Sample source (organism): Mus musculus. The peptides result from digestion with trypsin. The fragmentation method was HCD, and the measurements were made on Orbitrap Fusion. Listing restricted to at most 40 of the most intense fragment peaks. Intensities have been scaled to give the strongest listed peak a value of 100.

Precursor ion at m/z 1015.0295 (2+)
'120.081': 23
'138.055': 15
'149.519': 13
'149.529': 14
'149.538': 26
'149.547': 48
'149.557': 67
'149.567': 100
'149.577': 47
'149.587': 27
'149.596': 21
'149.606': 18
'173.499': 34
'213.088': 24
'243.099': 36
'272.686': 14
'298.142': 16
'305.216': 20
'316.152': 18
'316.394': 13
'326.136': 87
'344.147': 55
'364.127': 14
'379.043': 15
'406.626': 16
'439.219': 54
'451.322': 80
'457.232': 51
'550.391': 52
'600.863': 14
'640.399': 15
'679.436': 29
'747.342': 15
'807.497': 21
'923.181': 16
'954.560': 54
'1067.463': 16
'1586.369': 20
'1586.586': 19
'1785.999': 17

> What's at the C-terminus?
Residue: lysine (K).

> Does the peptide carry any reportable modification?
Yes. Modification entry: acetylation on the N-terminus and a TMTpro tag on K14.

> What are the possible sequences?
[Acetyl]-AETLEFNDIFQEVK[TMTpro]
Confidence: 0.99
Next best: none found

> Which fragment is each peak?
F immonium	120.081
b2	243.099
whole tag	305.216
a3	316.152
b3-H2O	326.136
b3	344.147
b4-H2O	439.219
y1	451.322
b4	457.232
y2	550.391
y3	679.436
y4	807.497
y5	954.560

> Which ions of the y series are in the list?
y1, y2, y3, y4 and y5.

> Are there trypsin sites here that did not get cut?
No site was missed.

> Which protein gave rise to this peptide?
FACT complex subunit SSRP1 (Ssrp1, Q08943), residues 2 to 15.